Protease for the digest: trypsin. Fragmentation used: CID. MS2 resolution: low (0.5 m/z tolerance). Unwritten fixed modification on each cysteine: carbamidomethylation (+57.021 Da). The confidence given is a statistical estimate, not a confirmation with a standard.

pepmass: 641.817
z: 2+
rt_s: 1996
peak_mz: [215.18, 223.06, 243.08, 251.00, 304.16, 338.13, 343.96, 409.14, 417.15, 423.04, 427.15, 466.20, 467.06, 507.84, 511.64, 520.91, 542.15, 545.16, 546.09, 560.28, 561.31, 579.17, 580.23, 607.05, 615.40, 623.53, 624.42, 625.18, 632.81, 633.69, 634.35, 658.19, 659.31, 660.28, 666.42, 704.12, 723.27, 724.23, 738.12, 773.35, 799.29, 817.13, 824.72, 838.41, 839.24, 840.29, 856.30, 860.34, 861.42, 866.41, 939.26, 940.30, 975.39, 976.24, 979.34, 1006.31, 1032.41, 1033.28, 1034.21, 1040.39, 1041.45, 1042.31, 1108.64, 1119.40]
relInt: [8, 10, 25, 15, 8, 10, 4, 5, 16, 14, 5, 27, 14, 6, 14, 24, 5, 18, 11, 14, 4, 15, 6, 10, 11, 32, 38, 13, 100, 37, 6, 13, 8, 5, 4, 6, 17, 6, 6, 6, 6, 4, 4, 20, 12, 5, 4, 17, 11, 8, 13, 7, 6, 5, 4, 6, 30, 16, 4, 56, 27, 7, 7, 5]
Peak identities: 338.13 is y_2 +YR, 409.14 is y_3 +A, 466.20 is y_4 +G, 579.17 is y_5 +L, 666.42 is y_6 +S, 723.27 is y_7 +G, 838.41 is y_8 +D, 939.26 is y_9 +T, 1040.39 is y_10 +T, 520.91 is y_10++, 243.08 is b_2 +IE, 343.96 is b_3 +T, 560.28 is b_5 +TD, 704.12 is b_7 +GS, 817.13 is b_8 +L, 1108.64 is b_11 +GAY, 427.15 is b_4-H2O, 542.15 is b_5-H2O, 799.29 is b_8-H2O, 856.30 is b_9-H2O, 215.18 is a_2, 417.15 is a_4, 632.81 is precursor-H2O++, 580.23 is y_5 M+1, 724.23 is y_7 M+1, 839.24 is y_8 M+1, 940.30 is y_9 M+1, 1041.45 is y_10 M+1
Top hit: IETTDGSLGAYR, almost certain
Molecular formula: C54H87N15O21 | Calculated mass: 1281.6201 Da | Matched intensity: 51% | Bond coverage: 10 of 11 | Order not fixed by the main ion series: I1-E2